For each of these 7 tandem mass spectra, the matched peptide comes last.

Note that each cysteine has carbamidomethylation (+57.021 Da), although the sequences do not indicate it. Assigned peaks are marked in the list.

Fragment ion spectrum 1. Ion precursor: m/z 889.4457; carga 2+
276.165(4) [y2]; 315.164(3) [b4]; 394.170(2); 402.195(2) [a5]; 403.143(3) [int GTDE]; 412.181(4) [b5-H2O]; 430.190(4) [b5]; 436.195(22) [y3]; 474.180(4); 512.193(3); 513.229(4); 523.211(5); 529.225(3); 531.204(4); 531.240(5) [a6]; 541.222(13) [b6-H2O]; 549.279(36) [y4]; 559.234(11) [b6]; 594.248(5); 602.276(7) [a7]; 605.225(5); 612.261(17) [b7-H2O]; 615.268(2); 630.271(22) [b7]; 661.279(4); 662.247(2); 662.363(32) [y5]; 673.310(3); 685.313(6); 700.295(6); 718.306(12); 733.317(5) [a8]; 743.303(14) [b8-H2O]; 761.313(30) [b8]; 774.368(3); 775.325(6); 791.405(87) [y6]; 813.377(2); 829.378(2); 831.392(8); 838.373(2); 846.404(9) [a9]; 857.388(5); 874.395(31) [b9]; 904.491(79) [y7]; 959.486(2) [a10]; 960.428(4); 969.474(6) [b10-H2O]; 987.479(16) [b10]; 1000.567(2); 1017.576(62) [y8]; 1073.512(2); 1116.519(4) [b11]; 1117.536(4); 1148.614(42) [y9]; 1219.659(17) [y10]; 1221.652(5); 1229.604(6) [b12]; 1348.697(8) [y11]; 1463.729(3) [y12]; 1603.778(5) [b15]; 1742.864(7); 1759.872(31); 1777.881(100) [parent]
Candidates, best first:
1. GVGTDEAMLIEILCTR (prob. 0.99)
Modifications: only the fixed ones | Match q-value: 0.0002 | Neutral mass: 1776.877 Da | Order not shown by the fragments: G1-T4

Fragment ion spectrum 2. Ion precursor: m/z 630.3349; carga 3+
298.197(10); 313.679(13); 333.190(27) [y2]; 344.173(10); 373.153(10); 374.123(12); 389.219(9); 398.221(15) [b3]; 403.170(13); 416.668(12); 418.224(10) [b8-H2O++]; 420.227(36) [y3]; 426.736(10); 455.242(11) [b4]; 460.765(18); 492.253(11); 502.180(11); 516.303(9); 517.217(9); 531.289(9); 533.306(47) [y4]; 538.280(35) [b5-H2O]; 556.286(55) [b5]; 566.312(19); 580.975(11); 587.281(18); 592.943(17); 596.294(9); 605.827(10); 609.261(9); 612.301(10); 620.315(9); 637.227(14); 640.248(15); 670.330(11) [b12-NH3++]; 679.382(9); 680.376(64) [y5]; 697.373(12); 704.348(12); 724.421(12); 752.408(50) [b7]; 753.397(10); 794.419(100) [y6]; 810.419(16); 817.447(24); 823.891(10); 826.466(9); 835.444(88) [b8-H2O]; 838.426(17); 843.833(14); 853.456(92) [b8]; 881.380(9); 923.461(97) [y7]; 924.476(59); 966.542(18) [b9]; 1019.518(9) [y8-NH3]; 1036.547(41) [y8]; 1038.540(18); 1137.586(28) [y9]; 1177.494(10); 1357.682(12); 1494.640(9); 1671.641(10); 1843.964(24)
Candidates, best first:
1. LFHGTPVTIENFLSWK (prob. 0.99)
Modifications: none | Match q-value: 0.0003 | Neutral mass: 1887.983 Da | Order not shown by the fragments: L1-H3, P6-V7, W15-K16

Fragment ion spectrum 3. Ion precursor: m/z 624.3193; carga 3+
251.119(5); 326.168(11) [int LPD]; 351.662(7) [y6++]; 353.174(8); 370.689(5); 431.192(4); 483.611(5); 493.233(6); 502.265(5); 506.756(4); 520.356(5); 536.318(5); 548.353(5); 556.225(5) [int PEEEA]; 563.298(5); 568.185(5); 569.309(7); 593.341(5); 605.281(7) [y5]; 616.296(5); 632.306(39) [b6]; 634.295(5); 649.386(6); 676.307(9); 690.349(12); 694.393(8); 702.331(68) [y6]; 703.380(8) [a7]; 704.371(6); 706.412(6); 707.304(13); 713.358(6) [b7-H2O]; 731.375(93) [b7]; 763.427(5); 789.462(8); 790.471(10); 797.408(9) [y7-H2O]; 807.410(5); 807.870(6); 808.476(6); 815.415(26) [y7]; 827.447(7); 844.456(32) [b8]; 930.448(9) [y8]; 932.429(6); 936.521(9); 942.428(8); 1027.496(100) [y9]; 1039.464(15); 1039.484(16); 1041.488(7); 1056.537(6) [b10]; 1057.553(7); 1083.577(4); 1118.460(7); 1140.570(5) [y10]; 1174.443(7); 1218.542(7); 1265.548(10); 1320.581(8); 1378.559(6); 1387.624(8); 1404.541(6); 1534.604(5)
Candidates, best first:
1. KGESVMVLPDLPEEEAK (prob. 0.90)
Modifications: none | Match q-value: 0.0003 | Neutral mass: 1869.936 Da | Order not shown by the fragments: K1-M6, E13-K17

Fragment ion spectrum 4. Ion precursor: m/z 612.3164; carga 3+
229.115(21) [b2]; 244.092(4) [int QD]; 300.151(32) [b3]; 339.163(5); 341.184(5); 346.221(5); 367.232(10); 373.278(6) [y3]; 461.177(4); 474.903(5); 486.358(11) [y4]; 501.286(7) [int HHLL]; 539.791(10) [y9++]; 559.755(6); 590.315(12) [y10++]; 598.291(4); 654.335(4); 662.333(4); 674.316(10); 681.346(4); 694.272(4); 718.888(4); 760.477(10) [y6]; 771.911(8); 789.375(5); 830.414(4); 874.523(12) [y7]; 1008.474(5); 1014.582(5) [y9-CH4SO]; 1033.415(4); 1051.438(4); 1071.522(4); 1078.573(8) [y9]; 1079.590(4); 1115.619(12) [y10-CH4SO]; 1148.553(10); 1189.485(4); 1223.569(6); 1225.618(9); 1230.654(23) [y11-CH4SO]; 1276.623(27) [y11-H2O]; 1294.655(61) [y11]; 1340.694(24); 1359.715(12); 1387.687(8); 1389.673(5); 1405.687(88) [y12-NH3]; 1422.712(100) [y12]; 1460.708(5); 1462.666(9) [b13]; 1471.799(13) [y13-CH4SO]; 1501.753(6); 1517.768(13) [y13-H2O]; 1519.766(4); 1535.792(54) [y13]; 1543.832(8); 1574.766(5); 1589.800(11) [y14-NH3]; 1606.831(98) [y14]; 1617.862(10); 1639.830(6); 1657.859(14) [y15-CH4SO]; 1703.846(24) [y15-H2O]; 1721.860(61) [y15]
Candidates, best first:
1. LDALQDTGM[Oxidation]NHHLLLK (prob. 0.99)
Modifications: oxidation on M9 | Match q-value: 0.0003 | Neutral mass: 1833.927 Da | Order not shown by the fragments: G8-M9, L14-K16

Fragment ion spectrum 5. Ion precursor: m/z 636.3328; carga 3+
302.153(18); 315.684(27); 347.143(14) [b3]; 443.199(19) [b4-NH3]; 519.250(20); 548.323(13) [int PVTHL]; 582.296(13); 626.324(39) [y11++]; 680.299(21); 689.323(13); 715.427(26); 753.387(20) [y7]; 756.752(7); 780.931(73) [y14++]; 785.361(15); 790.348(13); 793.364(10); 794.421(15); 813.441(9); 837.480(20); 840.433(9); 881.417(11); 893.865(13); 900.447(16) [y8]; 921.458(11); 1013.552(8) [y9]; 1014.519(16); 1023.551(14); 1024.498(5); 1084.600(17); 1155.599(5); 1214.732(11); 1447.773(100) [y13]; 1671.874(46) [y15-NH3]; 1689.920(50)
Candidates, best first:
1. SMQLPVTHLFSFGLSSR (prob. 0.90)
Modifications: none | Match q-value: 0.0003 | Neutral mass: 1905.977 Da | Order not shown by the fragments: S1-Q3, P5-V6, T7-H8, S11-R17

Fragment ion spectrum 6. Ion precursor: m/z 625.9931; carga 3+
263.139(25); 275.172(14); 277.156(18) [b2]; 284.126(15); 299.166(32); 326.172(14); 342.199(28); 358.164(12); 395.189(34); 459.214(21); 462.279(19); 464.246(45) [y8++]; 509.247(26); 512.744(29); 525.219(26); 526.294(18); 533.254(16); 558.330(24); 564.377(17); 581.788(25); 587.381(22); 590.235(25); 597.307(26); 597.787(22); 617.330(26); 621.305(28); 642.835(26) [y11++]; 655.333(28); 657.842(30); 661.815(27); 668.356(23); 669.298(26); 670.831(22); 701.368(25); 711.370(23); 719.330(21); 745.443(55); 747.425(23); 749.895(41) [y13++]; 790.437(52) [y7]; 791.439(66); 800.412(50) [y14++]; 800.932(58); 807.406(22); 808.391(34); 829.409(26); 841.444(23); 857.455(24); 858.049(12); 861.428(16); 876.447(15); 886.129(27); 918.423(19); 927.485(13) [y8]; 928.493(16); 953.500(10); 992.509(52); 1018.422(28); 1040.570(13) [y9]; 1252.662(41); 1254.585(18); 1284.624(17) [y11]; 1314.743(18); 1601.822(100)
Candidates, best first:
1. YITTLEDLHSIENSLK (prob. 0.90)
Modifications: none | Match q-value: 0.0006 | Neutral mass: 1874.957 Da | Order not shown by the fragments: Y1-I2, T4-L5, E6-D7, S10-K16

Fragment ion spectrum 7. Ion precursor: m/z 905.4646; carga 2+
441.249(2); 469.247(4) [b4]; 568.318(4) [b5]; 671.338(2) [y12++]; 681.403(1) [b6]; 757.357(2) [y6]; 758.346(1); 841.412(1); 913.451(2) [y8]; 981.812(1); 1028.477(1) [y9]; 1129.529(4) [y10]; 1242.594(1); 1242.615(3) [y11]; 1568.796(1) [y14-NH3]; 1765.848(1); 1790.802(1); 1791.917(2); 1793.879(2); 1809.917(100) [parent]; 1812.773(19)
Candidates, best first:
1. [Gln->pyro-Glu]-QLMIVITDGVSHDRDK (prob. 0.90)
Modifications: cyclisation to pyroglutamate on the N-terminus | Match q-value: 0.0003 | Neutral mass: 1808.915 Da | Order not shown by the fragments: Q1-I4, G9-V10, S11-K16

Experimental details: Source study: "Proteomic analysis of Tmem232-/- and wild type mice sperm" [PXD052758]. Sample: Mus musculus. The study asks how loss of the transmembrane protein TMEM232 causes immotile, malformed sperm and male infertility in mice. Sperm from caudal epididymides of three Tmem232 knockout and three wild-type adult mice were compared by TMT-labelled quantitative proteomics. Digested with trypsin. The data come from timsTOF Pro. Charge deconvolution was applied to those fragments whose charge was readable.